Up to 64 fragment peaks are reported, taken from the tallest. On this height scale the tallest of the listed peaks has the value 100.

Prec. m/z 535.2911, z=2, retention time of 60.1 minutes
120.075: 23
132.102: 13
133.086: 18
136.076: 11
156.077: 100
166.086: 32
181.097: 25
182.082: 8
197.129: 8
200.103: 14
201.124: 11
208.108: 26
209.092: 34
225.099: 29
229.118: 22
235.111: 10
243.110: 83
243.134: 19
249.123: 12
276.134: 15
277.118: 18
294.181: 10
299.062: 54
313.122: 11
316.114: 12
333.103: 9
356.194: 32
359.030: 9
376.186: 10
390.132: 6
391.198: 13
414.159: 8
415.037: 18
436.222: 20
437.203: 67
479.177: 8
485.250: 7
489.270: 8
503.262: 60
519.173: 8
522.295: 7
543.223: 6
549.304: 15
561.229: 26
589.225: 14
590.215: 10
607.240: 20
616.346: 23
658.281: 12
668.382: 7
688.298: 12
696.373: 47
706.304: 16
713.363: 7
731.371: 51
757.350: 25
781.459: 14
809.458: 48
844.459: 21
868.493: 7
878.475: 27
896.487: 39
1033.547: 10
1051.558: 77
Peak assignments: y1 156.077, y2 243.110, y3 356.194, y4 503.262, y5 616.346, y6 731.371, y7 844.459, y2-H2O 225.099, y4-H2O 485.250, y6-H2O 713.363, b2-H2O 208.108, b2-NH3 209.092, b4-H2O 436.222, b4-NH3 437.203, b5-H2O 549.304, b6-H2O 696.373, b7-H2O 809.458, b8-H2O 896.487, internal-LS 201.124, internal-ID 229.118, internal-DIF 376.186, internal-IDIF 489.270
Possible identities:
* QPIDIFLSH: 99%
Chemical formula: C50H76N12O14
Share of listed intensity explained: 53%
Source protein: Lariat debranching enzyme (DBR1, Q9UK59)
Residues: 166-174
Taxon: Homo sapiens
Stretches of unproven order: Q1-P2

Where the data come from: The origin of the sample is Homo sapiens. Experimental condition: strain: C1R.B*35:01; material: B-lymphoblastoid cells; genotype: transfected with HLA-B*35:01; treatment: uninfected; extract: HLA class I peptides immunopurified with W6/32 antibody; fraction: pool 6. Was there a digestion step? No, the peptides were measured without protease treatment. For these measurements the instrument was Q Exactive.